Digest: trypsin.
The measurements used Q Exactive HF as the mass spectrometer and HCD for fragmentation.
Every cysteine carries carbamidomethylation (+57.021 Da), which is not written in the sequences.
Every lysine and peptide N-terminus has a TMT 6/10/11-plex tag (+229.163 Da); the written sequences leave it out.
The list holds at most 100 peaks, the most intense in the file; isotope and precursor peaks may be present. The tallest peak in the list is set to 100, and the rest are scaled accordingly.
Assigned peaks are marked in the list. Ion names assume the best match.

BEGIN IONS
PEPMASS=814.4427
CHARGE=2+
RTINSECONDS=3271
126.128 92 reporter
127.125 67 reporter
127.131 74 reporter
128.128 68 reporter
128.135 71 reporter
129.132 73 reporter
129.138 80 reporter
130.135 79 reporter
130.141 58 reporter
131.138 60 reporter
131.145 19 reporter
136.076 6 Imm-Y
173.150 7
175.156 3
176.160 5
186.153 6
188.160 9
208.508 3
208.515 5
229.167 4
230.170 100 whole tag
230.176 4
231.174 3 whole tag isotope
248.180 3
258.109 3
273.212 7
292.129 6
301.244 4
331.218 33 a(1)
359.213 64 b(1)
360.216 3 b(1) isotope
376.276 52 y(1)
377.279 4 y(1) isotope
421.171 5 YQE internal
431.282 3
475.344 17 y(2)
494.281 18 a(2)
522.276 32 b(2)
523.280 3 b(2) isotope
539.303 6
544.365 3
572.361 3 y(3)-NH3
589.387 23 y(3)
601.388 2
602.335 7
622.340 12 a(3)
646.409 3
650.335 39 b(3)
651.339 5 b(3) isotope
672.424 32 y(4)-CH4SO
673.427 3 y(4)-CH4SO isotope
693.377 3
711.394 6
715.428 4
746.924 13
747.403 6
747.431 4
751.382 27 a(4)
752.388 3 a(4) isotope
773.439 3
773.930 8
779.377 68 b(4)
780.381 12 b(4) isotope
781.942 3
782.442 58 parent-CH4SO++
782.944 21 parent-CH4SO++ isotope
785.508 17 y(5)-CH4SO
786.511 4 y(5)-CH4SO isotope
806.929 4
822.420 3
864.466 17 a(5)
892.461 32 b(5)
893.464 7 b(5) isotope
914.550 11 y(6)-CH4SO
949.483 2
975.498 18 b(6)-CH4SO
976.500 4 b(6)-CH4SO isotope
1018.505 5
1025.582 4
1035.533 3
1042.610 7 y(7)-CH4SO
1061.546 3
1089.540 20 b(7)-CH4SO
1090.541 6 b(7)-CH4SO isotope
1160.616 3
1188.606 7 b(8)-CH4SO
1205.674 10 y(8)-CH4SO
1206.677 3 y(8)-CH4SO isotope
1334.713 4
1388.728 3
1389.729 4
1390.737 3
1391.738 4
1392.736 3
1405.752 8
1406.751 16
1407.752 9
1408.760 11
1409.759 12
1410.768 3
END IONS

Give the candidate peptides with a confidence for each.
EYQELM[Oxidation]NVK
Probability correct: 0.99

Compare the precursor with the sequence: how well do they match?
The theoretical value, m/z 814.4419, yields a relative error of +1.0 ppm.